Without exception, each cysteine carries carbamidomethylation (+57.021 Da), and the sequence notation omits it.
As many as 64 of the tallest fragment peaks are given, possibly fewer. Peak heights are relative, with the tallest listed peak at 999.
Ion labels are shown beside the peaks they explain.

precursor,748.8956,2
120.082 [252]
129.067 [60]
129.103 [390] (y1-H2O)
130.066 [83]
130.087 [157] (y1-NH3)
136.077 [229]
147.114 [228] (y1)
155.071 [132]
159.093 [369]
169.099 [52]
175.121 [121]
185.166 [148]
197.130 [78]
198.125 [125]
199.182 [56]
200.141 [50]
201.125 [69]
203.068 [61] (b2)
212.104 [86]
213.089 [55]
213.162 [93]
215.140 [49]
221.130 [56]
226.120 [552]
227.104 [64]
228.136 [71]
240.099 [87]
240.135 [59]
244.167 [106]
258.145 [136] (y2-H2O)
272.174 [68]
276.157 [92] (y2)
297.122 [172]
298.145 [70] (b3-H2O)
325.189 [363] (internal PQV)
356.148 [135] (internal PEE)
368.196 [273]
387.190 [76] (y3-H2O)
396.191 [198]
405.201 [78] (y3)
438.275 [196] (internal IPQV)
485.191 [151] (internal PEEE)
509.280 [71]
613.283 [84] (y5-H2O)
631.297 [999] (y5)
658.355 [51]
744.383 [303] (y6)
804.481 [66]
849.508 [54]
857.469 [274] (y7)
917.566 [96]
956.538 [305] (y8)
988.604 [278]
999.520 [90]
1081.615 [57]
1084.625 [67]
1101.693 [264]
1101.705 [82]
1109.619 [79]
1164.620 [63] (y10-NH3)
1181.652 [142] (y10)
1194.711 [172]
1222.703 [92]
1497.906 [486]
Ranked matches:
* DSIPQVLLPEEEK, 0.99
PTMs: none
Calculated mass: 1495.7770 Da
Precursor error: -0.2 ppm
Protein: Rho guanine nucleotide exchange factor 6 (ARHGEF6, Q15052)
Taxon: Homo sapiens
Stretches of unproven order: D1-S2, P4-Q5, P9-E10

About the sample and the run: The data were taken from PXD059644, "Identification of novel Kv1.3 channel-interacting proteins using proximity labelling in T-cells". This sample is of Homo sapiens origin. Proximity-labelling proteomics to find proteins interacting with the Kv1.3 potassium channel in Jurkat T cells. TurboID was fused to the N or C terminus of Kv1.3, or to a C-terminal fusion lacking the PDZ-binding motif, and stably expressed. Biotinylated proteins (streptavidin pull-down) and whole-cell proteomes were compared with untransduced control cells (n=3 per group). The sample: strain: Jurkat clone E6-1; material: cells; medium: RPMI-1640 with 10% FBS. Protein cleavage by trypsin. Data acquired on Q Exactive. Note that fragments of known charge are reported as if singly charged.